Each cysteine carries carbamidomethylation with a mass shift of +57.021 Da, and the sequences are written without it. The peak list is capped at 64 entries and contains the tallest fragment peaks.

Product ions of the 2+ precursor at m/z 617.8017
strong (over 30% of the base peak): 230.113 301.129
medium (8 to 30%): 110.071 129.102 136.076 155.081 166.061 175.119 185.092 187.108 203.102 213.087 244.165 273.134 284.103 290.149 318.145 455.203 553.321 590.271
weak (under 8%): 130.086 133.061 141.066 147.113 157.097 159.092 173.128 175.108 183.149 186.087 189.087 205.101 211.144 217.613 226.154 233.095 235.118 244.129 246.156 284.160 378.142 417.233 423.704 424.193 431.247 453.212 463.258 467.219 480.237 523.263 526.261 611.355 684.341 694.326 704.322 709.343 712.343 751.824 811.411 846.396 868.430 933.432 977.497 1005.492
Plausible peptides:
1. TTVSHWVGHPN - very strong
Calculated mass: 1233.5891 Da; Error: -0.2 ppm; Matched intensity: 34%; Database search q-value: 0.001; Species: Phaffia rhodozyma; Neutral mass: 1233.589 Da; Order not fixed by the main ion series: none
Peak annotations:
Imm-H: 110.07
y1: 133.06
Imm-W: 159.09
a2: 175.11
b2-H2O: 185.09
b2: 203.10
y2-NH3: 213.09
y2: 230.11
b3-H2O: 284.16
y7^2: 423.70
y4: 424.19
y8^2: 467.22
int. HWVG: 480.24
y5: 523.26
b5: 526.26
a6: 684.34
b6-H2O: 694.33
y6: 709.34
b6: 712.34
b7: 811.41
y7: 846.40
b8: 868.43
y8: 933.43
a9: 977.50
b9: 1005.49

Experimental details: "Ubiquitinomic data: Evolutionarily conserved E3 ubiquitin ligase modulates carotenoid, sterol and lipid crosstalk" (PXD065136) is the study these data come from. This one is from Phaffia rhodozyma. Proteins were proteolysed with trypsin. Instrument: Q Exactive HF-X (fragmentation by HCD).